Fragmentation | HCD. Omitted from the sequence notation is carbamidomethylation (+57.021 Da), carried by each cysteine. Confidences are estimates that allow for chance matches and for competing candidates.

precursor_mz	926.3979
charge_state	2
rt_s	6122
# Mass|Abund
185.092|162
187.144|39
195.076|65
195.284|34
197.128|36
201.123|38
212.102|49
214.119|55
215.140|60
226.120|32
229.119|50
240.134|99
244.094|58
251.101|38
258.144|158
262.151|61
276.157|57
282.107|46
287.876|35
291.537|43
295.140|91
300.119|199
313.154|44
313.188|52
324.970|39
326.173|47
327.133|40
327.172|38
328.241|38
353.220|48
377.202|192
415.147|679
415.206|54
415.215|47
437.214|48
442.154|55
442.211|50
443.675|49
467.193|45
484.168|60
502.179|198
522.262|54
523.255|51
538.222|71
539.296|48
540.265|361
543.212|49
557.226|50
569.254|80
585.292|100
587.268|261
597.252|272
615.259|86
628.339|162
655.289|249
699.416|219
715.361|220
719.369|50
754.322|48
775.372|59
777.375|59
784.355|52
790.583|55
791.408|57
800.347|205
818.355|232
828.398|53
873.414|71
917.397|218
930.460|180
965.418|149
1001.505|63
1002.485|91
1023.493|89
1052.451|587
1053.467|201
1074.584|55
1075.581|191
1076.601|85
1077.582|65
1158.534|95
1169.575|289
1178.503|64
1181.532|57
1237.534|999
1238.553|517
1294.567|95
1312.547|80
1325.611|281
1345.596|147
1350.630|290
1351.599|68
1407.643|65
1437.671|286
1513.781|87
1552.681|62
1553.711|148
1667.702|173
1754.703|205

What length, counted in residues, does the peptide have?
A total of 16 residues.

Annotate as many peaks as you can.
{"y10": 1237.534, "b4": 415.147, "y8": 1052.451, "y4": 540.265, "y11": 1350.630, "y12": 1437.671, "b6-H2O": 597.252, "a6": 587.268, "y5": 655.289, "y6": 818.355, "precursor-H2O++": 917.397, "b8": 800.347, "b3": 300.119, "b5": 502.179, "y3": 377.202, "y14": 1667.702, "b2": 185.092, "y2-H2O": 258.144, "y7": 965.418, "b6": 615.259, "b12": 1312.547, "y13": 1552.681, "b5-H2O": 484.168, "y2": 276.157, "y4-H2O": 522.262, "internal YDYT": 543.212, "b3-H2O": 282.107, "internal SL": 201.123}

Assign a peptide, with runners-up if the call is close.
PSDDSLGQSFYDYTEK [0.99]

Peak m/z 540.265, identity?
The signal at m/z 540.265 corresponds to y4, namely the last 4 residues (YTEK), charge 1+.